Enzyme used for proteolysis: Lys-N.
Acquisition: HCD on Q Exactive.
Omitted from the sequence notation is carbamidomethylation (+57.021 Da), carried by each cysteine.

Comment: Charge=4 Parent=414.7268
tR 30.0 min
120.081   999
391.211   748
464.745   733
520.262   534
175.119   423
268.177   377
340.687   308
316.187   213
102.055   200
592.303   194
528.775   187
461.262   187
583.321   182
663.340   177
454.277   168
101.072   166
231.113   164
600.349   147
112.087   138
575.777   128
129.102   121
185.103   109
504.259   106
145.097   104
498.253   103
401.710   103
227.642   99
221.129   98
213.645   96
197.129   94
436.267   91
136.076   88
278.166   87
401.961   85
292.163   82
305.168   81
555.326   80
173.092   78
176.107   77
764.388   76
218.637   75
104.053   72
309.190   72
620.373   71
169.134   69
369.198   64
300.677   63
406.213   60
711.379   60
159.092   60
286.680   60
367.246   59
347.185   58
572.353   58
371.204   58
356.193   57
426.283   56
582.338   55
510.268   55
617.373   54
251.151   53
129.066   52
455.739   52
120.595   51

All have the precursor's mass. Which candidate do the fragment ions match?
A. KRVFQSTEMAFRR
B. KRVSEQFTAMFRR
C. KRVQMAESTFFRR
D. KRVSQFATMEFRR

Answer: B
Per candidate, the matched b and y ions number 5 for A, 9 for B, 3 for C and 4 for D.

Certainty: 99%
Assigned peaks: 101.07 Q immonium | 102.06 E immonium | 104.05 M immonium | 112.09 R-NH3 immonium | 120.08 F immonium | 145.10 TA-CO internal | 173.09 TA internal | 175.12 y1 | 227.64 b4-NH3²⁺ | 268.18 b2-NH3 | 292.16 b5-NH3²⁺ | 300.68 b5²⁺ | 305.17 y4²⁺ | 340.69 y5²⁺ | 356.19 b6-NH3²⁺ | 367.25 b3-NH3 | 391.21 y6²⁺ | 454.28 b4-NH3 | 455.74 y7-H2O²⁺ | 461.26 y3-NH3 | 464.75 y7²⁺ | 520.26 y8-NH3²⁺ | 528.78 y8²⁺ | 572.35 a5 | 582.34 b5-H2O | 583.32 b5-NH3 | 592.30 y4-NH3 | 600.35 b5 | 663.34 b11²⁺ | 711.38 b6-NH3